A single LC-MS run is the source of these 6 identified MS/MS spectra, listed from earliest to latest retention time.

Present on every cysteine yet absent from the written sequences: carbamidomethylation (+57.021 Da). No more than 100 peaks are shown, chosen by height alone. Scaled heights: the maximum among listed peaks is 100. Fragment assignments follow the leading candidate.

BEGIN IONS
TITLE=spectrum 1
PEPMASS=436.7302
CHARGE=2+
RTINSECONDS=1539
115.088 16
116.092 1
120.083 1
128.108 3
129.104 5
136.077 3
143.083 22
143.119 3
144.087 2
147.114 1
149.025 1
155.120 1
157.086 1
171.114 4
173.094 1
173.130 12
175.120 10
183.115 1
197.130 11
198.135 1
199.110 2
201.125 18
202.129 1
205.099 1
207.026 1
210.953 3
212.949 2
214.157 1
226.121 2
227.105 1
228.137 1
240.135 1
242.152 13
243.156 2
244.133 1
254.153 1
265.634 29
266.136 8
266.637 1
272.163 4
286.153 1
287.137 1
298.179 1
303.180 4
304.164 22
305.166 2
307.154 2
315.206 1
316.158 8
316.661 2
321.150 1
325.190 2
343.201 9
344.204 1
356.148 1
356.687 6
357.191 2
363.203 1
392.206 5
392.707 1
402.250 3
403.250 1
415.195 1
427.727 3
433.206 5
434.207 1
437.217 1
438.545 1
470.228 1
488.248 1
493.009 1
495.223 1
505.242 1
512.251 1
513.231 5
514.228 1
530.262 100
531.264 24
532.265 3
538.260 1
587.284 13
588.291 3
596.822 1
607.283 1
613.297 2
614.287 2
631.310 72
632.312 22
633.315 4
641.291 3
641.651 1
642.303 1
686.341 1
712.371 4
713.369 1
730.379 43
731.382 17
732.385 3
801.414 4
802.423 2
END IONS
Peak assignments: y4 = 530.262 | y5 = 631.310 | y6 = 730.379 | y4++ = 265.634 | y4 isotope = 531.264 | y5 isotope = 632.312 | y2 = 304.164 | b2 = 143.083 | int. VT = 201.125 | y6 isotope = 731.382 | a2 = 115.088 | b3 = 242.152 | int. VT-CO = 173.130 | y1 = 175.120 | b4 = 343.201 | y4++ isotope = 266.136 | y5++ = 316.158 | y6-H2O++ = 356.687 | y4-NH3 = 513.231 | y7-H2O++ = 392.206 | y3 = 433.206 | y7 = 801.414 | y5 2nd isotope = 633.315 | y6-H2O = 712.371 | int. AV = 171.114 | int. AVT = 272.163 | y4 2nd isotope = 532.265 | parent-H2O++ = 427.727 | int. AV-CO = 143.119 | y6 2nd isotope = 732.385 | y5++ isotope = 316.661 | int. TP = 199.110 | y5-H2O = 613.297 | y7 isotope = 802.423 | y6-H2O++ isotope = 357.191 | y5-NH3 = 614.287 | y2 isotope = 305.166 | y5-H2O++ = 307.154 | b4-H2O = 325.190 | b2 isotope = 144.087 | b3 isotope = 243.156 | int. VT-H2O = 183.115 | int. VT isotope = 202.129 | int. VTP = 298.179 | int. PEE = 356.148 | y6-H2O isotope = 713.369 | y2-H2O = 286.153 | int. PE = 227.105 | int. AVT-H2O = 254.153 | y2-NH3 = 287.137 | y7-H2O++ isotope = 392.707 | y4-H2O = 512.251 | y4++ 2nd isotope = 266.637 | b4 isotope = 344.204 | y3 isotope = 434.207 | a4 = 315.206 | a3 = 214.157 | y3-H2O = 415.195 | a2 isotope = 116.092
First choice: AAVTPEER
Estimated confidence: 99%

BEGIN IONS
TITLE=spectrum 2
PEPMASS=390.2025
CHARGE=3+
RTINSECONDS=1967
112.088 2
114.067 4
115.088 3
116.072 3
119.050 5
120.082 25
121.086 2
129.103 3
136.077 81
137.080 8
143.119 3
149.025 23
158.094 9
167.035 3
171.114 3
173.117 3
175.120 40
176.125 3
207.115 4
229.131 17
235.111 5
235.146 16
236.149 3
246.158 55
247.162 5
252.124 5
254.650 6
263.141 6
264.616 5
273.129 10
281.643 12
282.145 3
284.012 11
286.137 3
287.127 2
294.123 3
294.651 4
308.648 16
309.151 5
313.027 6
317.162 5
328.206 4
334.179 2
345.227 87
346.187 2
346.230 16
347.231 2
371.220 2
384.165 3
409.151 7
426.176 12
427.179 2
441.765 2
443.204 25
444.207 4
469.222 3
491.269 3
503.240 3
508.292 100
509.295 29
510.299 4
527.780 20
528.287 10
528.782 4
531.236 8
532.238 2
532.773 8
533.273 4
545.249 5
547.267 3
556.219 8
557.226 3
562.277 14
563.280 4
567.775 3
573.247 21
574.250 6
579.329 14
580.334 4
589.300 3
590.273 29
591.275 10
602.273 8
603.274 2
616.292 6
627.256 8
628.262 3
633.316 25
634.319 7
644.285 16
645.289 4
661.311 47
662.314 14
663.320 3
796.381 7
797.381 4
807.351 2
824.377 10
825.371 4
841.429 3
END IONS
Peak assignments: y4 = 508.292 | y3 = 345.227 | Imm-Y = 136.077 | y2 = 246.158 | b6 = 661.311 | y1 = 175.120 | b5 = 590.273 | y4 isotope = 509.295 | a6 = 633.316 | Imm-F = 120.082 | b4 = 443.204 | b5-NH3 = 573.247 | y9++ = 527.780 | y2-NH3 = 229.131 | int. YV-CO = 235.146 | y3 isotope = 346.230 | b6-NH3 = 644.285 | b6 isotope = 662.314 | y5 = 579.329 | a5 = 562.277 | b4-NH3 = 426.176 | b7 = 824.377 | b5 isotope = 591.275 | y1-NH3 = 158.094 | Imm-Y isotope = 137.080 | a6 isotope = 634.319 | a7 = 796.381 | y4++ = 254.650 | b5-NH3 isotope = 574.250 | int. YV = 263.141 | int. AY = 235.111 | y2 isotope = 247.162 | int. AY-CO = 207.115 | b4 isotope = 444.207 | y4 2nd isotope = 510.299 | b6-NH3 isotope = 645.289 | a5 isotope = 563.280 | y5 isotope = 580.334 | a7 isotope = 797.381 | int. VA = 171.114 | y3++ = 173.117 | y4-NH3 = 491.269 | b6 2nd isotope = 663.320 | int. YV-CO isotope = 236.149 | int. VA-CO = 143.119 | y1 isotope = 176.125 | y7 = 841.429 | b4-NH3 isotope = 427.179 | b7-NH3 = 807.351 | Imm-F isotope = 121.086 | b5-NH3++ = 287.127 | int. AYV = 334.179 | Imm-R-NH3 = 112.088 | y3 2nd isotope = 347.231
First choice: NGRDFAYVAR
Estimated confidence: 99%

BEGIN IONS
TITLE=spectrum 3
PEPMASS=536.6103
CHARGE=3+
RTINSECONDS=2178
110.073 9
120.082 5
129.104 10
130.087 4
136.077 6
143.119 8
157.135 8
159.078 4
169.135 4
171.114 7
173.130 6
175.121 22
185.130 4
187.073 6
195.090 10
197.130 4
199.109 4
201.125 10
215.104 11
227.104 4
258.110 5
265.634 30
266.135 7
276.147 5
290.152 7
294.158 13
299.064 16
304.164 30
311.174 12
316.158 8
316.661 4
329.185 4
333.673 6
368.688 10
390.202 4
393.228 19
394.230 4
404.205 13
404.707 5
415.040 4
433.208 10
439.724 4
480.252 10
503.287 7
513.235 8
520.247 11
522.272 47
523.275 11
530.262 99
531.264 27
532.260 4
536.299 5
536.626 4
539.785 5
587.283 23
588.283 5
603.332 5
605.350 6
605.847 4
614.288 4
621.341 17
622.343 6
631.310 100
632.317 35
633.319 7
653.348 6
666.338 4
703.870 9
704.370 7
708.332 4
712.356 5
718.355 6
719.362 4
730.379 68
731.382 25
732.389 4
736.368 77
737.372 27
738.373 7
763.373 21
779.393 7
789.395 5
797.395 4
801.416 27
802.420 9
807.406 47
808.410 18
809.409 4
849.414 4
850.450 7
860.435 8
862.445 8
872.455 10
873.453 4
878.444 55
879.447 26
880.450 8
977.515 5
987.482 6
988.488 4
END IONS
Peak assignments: y5 = 631.310 | y4 = 530.262 | b7 = 736.368 | y6 = 730.379 | b9 = 878.444 | b8 = 807.406 | b5 = 522.272 | y5 isotope = 632.317 | y2 = 304.164 | y4++ = 265.634 | y7 = 801.416 | b7 isotope = 737.372 | y4 isotope = 531.264 | b9 isotope = 879.447 | y6 isotope = 731.382 | y1 = 175.121 | b4 = 393.228 | b8 isotope = 808.410 | b6 = 621.341 | b3 = 294.158 | b8++ = 404.205 | b6++ = 311.174 | int. VD = 215.104 | b5 isotope = 523.275 | y3 = 433.208 | int. VT = 201.125 | y8 = 872.455 | b7++ = 368.688 | b10-H2O++ = 480.252 | b2 = 195.090 | Imm-H = 110.073 | y7 isotope = 802.420 | b9 2nd isotope = 880.450 | y4-NH3 = 513.235 | int. AV-CO = 143.119 | b9-H2O = 860.435 | y5++ = 316.158 | int. AV = 171.114 | y5 2nd isotope = 633.319 | y4++ isotope = 266.135 | a9 = 850.450 | b7 2nd isotope = 738.373 | y9 = 987.482 | int. DA = 187.073 | b7-H2O = 718.355 | int. VT-CO = 173.130 | b6 isotope = 622.343 | b8-H2O = 789.395 | b10 = 977.515 | b8++ isotope = 404.707 | b11++ = 539.785 | b3-H2O = 276.147 | b6-H2O = 603.332 | int. DAA = 258.110 | b8 2nd isotope = 809.409 | int. PE = 227.104 | int. TP = 199.109 | y6 2nd isotope = 732.389 | y5-NH3 = 614.288 | y8 isotope = 873.453 | int. DA-CO = 159.078 | b4 isotope = 394.230 | b9++ = 439.724 | y5++ isotope = 316.661 | b7-H2O isotope = 719.362 | y9 isotope = 988.488
First choice: HGVVEVDAAVTPEER
Estimated confidence: 99%

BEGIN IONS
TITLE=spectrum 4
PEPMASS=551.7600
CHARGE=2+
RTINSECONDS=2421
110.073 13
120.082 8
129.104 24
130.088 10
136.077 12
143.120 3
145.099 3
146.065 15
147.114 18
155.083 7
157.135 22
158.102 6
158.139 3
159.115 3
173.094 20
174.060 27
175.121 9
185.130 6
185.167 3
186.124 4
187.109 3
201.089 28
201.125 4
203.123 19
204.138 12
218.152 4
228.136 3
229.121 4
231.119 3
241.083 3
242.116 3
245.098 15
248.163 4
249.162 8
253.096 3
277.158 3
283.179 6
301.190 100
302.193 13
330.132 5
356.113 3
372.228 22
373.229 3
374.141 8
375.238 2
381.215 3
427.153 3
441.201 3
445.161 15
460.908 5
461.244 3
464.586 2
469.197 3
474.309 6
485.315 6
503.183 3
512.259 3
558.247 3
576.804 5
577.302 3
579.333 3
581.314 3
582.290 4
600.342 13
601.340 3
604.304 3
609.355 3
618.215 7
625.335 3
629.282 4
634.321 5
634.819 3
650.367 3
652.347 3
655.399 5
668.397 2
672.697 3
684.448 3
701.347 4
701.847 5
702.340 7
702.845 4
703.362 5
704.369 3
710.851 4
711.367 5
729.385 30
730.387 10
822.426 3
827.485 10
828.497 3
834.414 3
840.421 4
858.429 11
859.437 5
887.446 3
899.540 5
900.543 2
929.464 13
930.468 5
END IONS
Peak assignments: y3 = 301.190 | y7 = 729.385 | int. AE = 201.089 | b1 = 174.060 | y1-H2O = 129.104 | int. LA-CO = 157.135 | y4 = 372.228 | int. AE-CO = 173.094 | y1 = 147.114 | a1 = 146.065 | b2 = 245.098 | int. AEED = 445.161 | y3 isotope = 302.193 | y9 = 929.464 | y6 = 600.342 | y2 = 204.138 | y8 = 858.429 | y1-NH3 = 130.088 | y7 isotope = 730.387 | b3 = 374.141 | int. PG = 155.083 | b5 = 618.215 | y5 = 485.315 | int. LA = 185.130 | y3-H2O = 283.179 | y8 isotope = 859.437 | y9 isotope = 930.468 | y7-H2O = 711.367 | int. AEE = 330.132 | y8-H2O = 840.421 | int. DL-CO = 201.125 | int. DL = 229.121 | y2-H2O = 186.124 | b4 = 503.183 | y4 isotope = 373.229 | y2-NH3 = 187.109 | int. LA-CO isotope = 158.139 | y6 isotope = 601.340
First choice: [+42.0106]-MAEEDLAPGK
Estimated confidence: 99%

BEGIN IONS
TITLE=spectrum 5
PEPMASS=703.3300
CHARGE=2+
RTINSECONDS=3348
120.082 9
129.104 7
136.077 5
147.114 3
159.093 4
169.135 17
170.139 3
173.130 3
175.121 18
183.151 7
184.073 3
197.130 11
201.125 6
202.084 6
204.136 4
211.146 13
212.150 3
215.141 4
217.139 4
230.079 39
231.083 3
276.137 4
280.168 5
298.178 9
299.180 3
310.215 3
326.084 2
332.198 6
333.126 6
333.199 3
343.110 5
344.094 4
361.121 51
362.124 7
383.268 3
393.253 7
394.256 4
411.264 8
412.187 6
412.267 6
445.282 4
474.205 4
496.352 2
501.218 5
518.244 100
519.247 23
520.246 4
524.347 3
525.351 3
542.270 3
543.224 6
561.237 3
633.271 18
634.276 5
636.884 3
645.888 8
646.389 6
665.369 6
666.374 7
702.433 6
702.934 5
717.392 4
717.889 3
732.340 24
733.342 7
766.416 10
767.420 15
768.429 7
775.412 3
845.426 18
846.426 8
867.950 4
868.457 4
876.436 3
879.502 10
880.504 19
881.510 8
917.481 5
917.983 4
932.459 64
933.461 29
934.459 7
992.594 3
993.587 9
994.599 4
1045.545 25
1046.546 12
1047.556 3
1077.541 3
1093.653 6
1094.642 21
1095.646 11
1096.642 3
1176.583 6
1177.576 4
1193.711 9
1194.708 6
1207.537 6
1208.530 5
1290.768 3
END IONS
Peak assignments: y4 = 518.244 | y8 = 932.459 | b3 = 361.121 | b2 = 230.079 | y8 isotope = 933.461 | y9 = 1045.545 | y6 = 732.340 | y4 isotope = 519.247 | y5 = 633.271 | y1 = 175.121 | y7 = 845.426 | y9 isotope = 1046.546 | y7 isotope = 846.426 | y6 isotope = 733.342 | b3 isotope = 362.124 | y8 2nd isotope = 934.459 | b5-H2O = 543.224 | y10 = 1176.583 | a2 = 202.084 | int. LS = 201.125 | a3 = 333.126 | y5 isotope = 634.276 | y4-NH3 = 501.218 | b3-H2O = 343.110 | b4 = 474.205 | b3-NH3 = 344.094 | y4 2nd isotope = 520.246 | y10 isotope = 1177.576 | b5 = 561.237 | y9 2nd isotope = 1047.556 | int. LS-CO = 173.130 | b2 isotope = 231.083
First choice: NDMLSLVDPMDR
Estimated confidence: 99%

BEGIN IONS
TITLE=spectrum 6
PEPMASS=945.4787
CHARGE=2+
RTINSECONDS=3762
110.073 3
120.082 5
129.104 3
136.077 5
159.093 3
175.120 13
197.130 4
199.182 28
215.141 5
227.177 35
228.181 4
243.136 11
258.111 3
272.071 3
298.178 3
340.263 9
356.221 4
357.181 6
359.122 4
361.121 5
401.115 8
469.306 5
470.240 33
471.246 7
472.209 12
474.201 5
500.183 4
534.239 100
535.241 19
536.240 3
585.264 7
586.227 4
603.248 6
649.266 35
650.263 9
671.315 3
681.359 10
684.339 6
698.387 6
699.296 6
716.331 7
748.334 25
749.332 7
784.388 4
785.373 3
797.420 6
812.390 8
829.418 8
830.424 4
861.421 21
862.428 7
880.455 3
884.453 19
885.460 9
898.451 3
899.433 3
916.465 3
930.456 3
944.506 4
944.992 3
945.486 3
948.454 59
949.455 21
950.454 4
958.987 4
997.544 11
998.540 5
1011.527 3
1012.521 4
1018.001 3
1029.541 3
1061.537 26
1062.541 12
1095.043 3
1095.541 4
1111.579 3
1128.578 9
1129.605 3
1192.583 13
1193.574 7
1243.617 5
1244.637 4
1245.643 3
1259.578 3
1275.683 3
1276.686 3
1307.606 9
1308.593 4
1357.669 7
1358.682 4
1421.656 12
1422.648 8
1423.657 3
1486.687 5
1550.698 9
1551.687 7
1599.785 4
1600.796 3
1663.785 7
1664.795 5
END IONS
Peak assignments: y4 = 534.239 | y8 = 948.454 | y5 = 649.266 | b2 = 227.177 | y4-CH4SO = 470.240 | a2 = 199.182 | y9 = 1061.537 | y6 = 748.334 | y8 isotope = 949.455 | y7 = 861.421 | y8-CH4SO = 884.453 | y4 isotope = 535.241 | y10 = 1192.583 | y1 = 175.120 | y9 isotope = 1062.541 | int. LEND = 472.209 | y12 = 1421.656 | y9-CH4SO = 997.544 | int. LE = 243.136 | y11 = 1307.606 | y8-CH4SO isotope = 885.460 | y10-CH4SO = 1128.578 | b3 = 340.263 | y13 = 1550.698 | b7-NH3 = 812.390 | y12 isotope = 1422.648 | b7 = 829.418 | y7 isotope = 862.428 | y5-CH4SO = 585.264 | y6 isotope = 749.332 | y4-CH4SO isotope = 471.246 | y14 = 1663.785 | int. LEN = 357.181 | y6-CH4SO = 684.339 | y7-CH4SO = 797.420 | y11-CH4SO = 1243.617 | int. NDM = 361.121 | y14 isotope = 1664.795 | y9-CH4SO isotope = 998.540 | y13-CH4SO = 1486.687 | int. LE-CO = 215.141 | b4 = 469.306 | int. END = 359.122 | int. ILE = 356.221 | y14-CH4SO = 1599.785 | y8 2nd isotope = 950.454 | b2 isotope = 228.181 | b7 isotope = 830.424 | y4 2nd isotope = 536.240 | y14-CH4SO isotope = 1600.796 | b9 = 1029.541 | b9-H2O = 1011.527 | y12 2nd isotope = 1423.657
First choice: LILENDMLSLVDPM[+15.9949]DR
Estimated confidence: 99%

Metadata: Source species: Homo sapiens. How were the ions fragmented? By HCD.